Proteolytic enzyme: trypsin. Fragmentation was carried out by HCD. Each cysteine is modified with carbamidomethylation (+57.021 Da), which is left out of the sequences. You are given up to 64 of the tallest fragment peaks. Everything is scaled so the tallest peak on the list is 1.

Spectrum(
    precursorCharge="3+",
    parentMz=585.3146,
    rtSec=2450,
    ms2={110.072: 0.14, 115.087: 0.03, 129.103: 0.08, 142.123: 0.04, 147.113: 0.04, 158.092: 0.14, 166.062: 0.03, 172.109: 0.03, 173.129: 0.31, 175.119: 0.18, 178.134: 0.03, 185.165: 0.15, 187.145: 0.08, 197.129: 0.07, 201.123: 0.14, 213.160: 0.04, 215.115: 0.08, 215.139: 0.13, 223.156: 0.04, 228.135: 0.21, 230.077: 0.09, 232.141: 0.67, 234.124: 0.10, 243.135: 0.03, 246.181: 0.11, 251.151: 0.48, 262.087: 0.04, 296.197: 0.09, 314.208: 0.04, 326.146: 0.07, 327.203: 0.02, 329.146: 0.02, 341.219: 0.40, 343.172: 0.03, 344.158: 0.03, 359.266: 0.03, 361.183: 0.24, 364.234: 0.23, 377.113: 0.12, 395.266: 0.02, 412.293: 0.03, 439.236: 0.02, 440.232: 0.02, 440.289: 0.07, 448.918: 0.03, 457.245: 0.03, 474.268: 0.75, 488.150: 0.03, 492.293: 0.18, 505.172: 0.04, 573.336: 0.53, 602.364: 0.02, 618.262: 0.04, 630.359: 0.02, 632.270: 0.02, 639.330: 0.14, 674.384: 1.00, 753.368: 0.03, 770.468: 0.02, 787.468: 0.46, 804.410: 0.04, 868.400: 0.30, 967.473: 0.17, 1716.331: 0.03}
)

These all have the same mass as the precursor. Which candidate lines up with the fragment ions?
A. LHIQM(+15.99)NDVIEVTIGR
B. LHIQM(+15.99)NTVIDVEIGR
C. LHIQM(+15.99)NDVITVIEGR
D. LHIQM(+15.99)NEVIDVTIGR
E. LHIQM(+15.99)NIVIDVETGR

LHIQM(+15.99)NDVITVIEGR, labeled C. Ion matches (b and y): 11 for A, 9 for B, 14 for C, 7 for D and 7 for E.

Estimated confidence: 0.99
Fragment ions:
y1+: 175.12
y2+: 232.14
y3+: 361.18
y4+: 474.27
y5+: 573.34
y6+: 674.38
y7+: 787.47
b2+: 251.15
b3+: 364.23
b4+: 492.29
b5+: 639.33
b6+: 753.37
b7+: 868.40
b8+: 967.47
y1-NH3+: 158.09
y2-NH3+: 215.12
y3-H2O+: 343.17
y3-NH3+: 344.16
y4-NH3+: 457.25
a2+: 223.16
int TV-CO: 173.13
int VI-CO: 185.17
int IT-CO: 187.15
int IT-H2O: 197.13
int TV: 201.12
int VI: 213.16
int IT: 215.14
int ND: 230.08
int IE: 243.14
int M(+15.99)N: 262.09
int VIT-H2O: 296.20
int VIT: 314.21
int NDV: 329.15
int M(+15.99)ND: 377.11
int QM(+15.99)ND: 505.17
H immonium: 110.07